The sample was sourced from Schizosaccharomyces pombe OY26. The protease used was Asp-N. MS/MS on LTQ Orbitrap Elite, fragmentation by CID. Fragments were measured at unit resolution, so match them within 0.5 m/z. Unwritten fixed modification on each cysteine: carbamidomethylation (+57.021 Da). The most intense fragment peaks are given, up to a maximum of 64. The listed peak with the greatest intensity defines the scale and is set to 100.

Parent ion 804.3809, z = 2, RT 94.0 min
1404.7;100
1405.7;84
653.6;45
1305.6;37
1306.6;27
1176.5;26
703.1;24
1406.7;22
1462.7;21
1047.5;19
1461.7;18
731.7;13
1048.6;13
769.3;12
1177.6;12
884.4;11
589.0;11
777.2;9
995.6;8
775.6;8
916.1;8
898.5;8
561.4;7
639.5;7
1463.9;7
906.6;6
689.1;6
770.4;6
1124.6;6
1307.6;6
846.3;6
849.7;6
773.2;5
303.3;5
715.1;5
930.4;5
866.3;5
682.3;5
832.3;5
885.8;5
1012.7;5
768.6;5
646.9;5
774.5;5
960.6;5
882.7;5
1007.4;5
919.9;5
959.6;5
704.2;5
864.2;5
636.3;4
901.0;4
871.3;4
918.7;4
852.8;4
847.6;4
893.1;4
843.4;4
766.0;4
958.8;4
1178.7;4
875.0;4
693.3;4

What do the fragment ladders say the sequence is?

Precursor m/z 804.3809 at 2+ works out to 1606.747 Da neutral mass.

Starting from water plus a proton (19.018), the y series reads from the C-terminus:
y? 303.3: +284.3 = maybe F + H, or H + M(+15.99), or K/Q + R; order not shown
y? 561.4: +258.1 = a mass that would fit E + E
y? 995.6: +434.2 = an unresolved gap
y? 1124.6: +129.0 = E
What remains between the final y ion and the whole peptide (MH+)? 483.2 = an unresolved gap

Here is the b series, read from the N-terminus and starting from a proton (1.007):
b? 769.3: +768.3 = an unresolved gap
b? 884.4: +115.1 = D
b? 1047.5: +163.1 = Y
b? 1176.5: +129.0 = E
b? 1305.6: +129.1 = E
b? 1404.7: +99.1 = V
b? 1461.7: +57.0 = G
How far from the last b ion to MH+ minus water? 128.0 = K/Q

The complement of y 995.6 lies 156.1 from b 769.3: R

From these steps alone: [483.2 Da]ERDYEEVG(K/Q).

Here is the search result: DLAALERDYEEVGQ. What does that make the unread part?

Gap 483.2 -> DLAAL (483.269)
The whole peptide comes to 1606.747 Da, against 1606.747 measured.

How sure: very strong, 99%
Fragment annotation: y(3) 303.3, y(5) 561.4, b(10)(2+) 589.0, b(11)(2+) 653.6, b(12)(2+) 703.1, b(13)(2+) 731.7, b(7) 769.3, b(7) M+1 770.4, b(8) 884.4, y(8) 995.6, b(9) 1047.5, b(9) M+1 1048.6, y(9) 1124.6, b(10) 1176.5, b(10) M+1 1177.6, b(11) 1305.6, b(11) M+1 1306.6, b(12) 1404.7, b(12) M+1 1405.7, b(13) 1461.7, b(13) M+1 1462.7